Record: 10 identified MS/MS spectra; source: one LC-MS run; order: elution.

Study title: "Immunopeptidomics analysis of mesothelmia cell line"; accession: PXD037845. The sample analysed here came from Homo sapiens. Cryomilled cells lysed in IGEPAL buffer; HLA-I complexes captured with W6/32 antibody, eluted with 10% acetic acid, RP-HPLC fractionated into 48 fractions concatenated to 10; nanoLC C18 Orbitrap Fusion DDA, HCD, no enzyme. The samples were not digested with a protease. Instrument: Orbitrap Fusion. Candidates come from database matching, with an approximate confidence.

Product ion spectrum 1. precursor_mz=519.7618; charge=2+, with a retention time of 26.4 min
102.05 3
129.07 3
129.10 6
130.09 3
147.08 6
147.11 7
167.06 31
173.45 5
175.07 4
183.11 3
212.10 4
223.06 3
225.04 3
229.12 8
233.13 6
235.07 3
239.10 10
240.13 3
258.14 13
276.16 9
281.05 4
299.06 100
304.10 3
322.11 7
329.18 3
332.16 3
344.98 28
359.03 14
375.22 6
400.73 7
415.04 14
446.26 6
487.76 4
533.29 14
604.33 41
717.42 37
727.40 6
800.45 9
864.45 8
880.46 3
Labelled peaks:
147.11: y1 +K
276.16: y2 +E
375.22: y3 +V
446.26: y4 +A
533.29: y5 +S
604.33: y6 +A
717.42: y7 +L
864.45: y8 +M(ox)
175.07: b2 +SS
322.11: b3 +M(ox)
129.10: y1-H2O
130.09: y1-NH3
258.14: y2-H2O
800.45: y8-CH4SO
304.10: b3-H2O
147.08: a2
487.76: precursor-CH4SO^2+
329.18: int. ASAV
332.16: int. M(ox)LA
102.05: immonium E
Candidate: SSM(ox)LASAVEK 0.99
Protein match: Inositol 1,4,5-trisphosphate-gated calcium channel ITPR3 (ITPR3, Q14573); Protein's organism: Homo sapiens

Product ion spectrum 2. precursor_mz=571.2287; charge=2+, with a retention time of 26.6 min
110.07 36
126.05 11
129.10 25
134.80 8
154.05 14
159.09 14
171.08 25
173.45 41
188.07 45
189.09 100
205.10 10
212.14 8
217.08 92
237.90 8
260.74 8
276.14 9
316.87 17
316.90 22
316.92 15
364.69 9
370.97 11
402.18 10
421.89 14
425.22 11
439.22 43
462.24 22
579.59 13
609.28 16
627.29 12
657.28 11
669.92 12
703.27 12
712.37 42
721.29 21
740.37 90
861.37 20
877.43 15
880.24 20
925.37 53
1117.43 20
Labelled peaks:
205.10: y1 +W
462.24: y3 +KE
609.28: y4 +M(ox)
925.37: y8
217.08: b2 +SE
861.37: y8-CH4SO
189.09: a2
159.09: immonium W
Candidate: SESGGDM(ox)KEW 0.90
Protein match: DNA ligase 3 (LIG3, P49916); Protein's organism: Homo sapiens

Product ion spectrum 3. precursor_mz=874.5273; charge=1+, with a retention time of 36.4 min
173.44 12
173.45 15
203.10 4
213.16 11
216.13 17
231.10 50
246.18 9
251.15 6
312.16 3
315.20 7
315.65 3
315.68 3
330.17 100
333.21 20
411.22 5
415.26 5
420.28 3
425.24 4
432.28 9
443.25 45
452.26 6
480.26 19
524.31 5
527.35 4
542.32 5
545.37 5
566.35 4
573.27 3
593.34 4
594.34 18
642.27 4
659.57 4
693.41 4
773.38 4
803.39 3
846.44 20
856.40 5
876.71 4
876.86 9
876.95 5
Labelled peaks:
246.18: y2 +KV
333.21: y3 +S
432.28: y4 +V
545.37: y5 +L
231.10: b2 +TE
330.17: b3 +V
443.25: b4 +L
542.32: b5 +V
315.20: y3-H2O
415.26: y4-NH3
527.35: y5-H2O
425.24: b4-H2O
524.31: b5-H2O
203.10: a2
213.16: int. VL
216.13: int. SK
Candidate: TEVLVSKV 0.99
Protein match: t-SNARE domain-containing protein 1 (TSNARE1, Q96NA8); Protein's organism: Homo sapiens

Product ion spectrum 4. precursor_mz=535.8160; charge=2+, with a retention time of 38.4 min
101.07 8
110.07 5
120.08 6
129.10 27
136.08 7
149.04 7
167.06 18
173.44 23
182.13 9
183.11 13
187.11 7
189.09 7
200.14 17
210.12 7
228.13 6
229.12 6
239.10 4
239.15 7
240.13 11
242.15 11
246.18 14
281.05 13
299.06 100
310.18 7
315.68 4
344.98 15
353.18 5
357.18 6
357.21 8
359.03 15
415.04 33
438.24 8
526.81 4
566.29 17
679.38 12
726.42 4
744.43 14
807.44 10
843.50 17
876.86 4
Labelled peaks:
246.18: y2 +KV
744.43: y6
843.50: y7 +V
228.13: b2 +QV
357.21: y3-NH3
726.42: y6-H2O
210.12: b2-H2O
310.18: b3-NH3
438.24: b4-H2O
566.29: b5-H2O
679.38: b6-H2O
807.44: b7-H2O
101.07: a1
200.14: a2
526.81: precursor-H2O^2+
357.18: int. VEQ
Candidate: QVVEQLQKV 0.90
Protein match: DNA polymerase beta (POLB, P06746); Protein's organism: Homo sapiens

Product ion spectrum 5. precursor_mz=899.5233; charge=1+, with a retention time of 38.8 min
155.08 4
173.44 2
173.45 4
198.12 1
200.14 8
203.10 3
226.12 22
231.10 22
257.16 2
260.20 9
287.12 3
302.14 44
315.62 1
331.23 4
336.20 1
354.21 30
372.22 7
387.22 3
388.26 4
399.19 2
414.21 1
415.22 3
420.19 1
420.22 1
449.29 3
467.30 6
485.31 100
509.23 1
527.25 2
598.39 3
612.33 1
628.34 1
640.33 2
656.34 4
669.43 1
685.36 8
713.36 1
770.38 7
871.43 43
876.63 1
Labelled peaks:
260.20: y2 +KI
331.23: y3 +A
388.26: y4 +G
485.31: y5 +P
598.39: y6 +I
669.43: y7 +A
231.10: b2 +TE
302.14: b3 +A
415.22: b4 +I
640.33: b7 +PGA
203.10: a2
387.22: a4
612.33: a7
155.08: int. PG
200.14: int. AK
226.12: int. PGA
257.16: int. GAK
354.21: int. PGAK
Candidate: TEAIPGAKI 0.99
Protein match: Armadillo repeat-containing X-linked protein 4 (ARMCX4, Q5H9R4); Protein's organism: Homo sapiens

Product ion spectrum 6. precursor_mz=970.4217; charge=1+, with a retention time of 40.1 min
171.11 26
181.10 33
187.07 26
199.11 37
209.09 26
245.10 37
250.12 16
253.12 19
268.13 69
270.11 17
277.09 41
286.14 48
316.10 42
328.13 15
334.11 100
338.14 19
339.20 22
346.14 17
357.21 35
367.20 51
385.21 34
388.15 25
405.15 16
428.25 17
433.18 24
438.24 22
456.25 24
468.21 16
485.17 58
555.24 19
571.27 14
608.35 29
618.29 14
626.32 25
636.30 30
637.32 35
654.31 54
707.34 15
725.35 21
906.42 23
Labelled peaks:
253.12: y2 +AY
637.32: y6
187.07: b2 +GE
334.11: b3 +M(ox)
270.11: b3-CH4SO
468.21: b5-CH4SO
555.24: b6-CH4SO
654.31: b7-CH4SO
725.35: b8-CH4SO
906.42: precursor-CH4SO
Candidate: GEM(ox)PTSVAY 0.90

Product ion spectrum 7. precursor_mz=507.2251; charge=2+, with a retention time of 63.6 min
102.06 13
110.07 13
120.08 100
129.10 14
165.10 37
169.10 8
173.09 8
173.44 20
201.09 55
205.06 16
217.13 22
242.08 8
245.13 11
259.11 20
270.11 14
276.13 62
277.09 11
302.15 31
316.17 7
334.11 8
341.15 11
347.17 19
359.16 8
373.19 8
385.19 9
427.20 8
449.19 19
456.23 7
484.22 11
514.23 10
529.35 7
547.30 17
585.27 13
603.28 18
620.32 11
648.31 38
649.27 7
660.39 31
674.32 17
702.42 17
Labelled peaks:
276.13: b2 +FQ
347.17: b3 +A
648.31: b6 +PFG
201.09: y2-H2O
359.16: y4-CH4SO
603.28: y6-CH4SO
649.27: y6-H2O
674.32: y7-CH4SO
259.11: b2-NH3
427.20: b4-NH3
620.32: a6
169.10: int. AP
205.06: int. GM(ox)
217.13: int. PF-CO
245.13: int. PF
277.09: int. M(ox)E
302.15: int. PFG
316.17: int. APF
334.11: int. GM(ox)E
373.19: int. APFG
449.19: int. PFGM(ox)
102.06: immonium E
120.08: immonium F
Candidate: FQAPFGM(ox)EA 0.90
Protein match: Methylsterol monooxygenase 1 (MSMO1, Q15800); Protein's organism: Homo sapiens

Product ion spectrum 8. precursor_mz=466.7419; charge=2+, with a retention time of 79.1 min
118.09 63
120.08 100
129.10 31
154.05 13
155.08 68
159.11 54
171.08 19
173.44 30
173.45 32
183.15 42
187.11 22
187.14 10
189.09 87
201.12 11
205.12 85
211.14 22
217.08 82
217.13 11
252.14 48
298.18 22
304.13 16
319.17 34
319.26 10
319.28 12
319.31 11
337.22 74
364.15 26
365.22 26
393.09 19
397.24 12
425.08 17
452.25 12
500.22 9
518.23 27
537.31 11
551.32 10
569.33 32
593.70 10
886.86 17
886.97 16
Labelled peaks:
118.09: y1 +V
205.12: y2 +S
569.33: y6
217.08: b2 +SE
364.15: b3 +F
518.23: b5 +PG
187.11: y2-H2O
397.24: y4-H2O
551.32: y6-H2O
500.22: b5-H2O
189.09: a2
155.08: int. PG
183.15: int. PL-CO
201.12: int. LS
211.14: int. PL
252.14: int. PGP
298.18: int. PLS
365.22: int. PGPL
452.25: int. PGPLS
120.08: immonium F
Candidate: SEFPGPLSV 0.99
Protein match: Protein FAM171A1 (FAM171A1, Q5VUB5); Protein's organism: Homo sapiens

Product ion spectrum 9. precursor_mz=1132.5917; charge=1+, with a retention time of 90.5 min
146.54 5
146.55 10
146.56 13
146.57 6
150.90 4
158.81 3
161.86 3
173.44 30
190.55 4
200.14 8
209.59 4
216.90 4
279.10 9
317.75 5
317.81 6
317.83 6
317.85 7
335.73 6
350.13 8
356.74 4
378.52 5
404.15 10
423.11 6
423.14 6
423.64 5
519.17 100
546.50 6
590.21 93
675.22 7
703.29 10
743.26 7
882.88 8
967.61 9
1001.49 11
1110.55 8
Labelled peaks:
404.15: b3 +(pyro)-QEY
519.17: b4 +D
590.21: b5 +A
703.29: b6 +L
1001.49: b9 +AKV
200.14: int. AK
279.10: int. YD
350.13: int. YDA
Candidate: (pyro)-QEYDALAKVI 0.99
Protein match: THO complex subunit 7 (THOC7, Q6I9Y2); Protein's organism: Homo sapiens

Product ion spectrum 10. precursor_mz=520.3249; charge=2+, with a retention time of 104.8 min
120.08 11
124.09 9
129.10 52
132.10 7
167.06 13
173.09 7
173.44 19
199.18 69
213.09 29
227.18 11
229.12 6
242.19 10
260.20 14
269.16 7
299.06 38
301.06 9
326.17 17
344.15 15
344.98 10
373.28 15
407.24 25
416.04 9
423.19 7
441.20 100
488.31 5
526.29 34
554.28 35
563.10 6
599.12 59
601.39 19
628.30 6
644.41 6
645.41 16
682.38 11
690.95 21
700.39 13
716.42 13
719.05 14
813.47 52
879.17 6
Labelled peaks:
132.10: y1 +L
260.20: y2 +K
373.28: y3 +L
488.31: y4 +D
601.39: y5 +I
716.42: y6 +D
813.47: y7 +P
407.24: y7^2+
227.18: b2 +LI
242.19: y2-H2O
199.18: a2
326.17: int. IPD
344.15: int. DID
441.20: int. PDID
554.28: int. PDIDL
682.38: int. PDIDLK
Candidate: LIPDIDLKL 0.99
Protein match: SWI/SNF complex subunit SMARCC1 (SMARCC1, Q92922); Protein's organism: Homo sapiens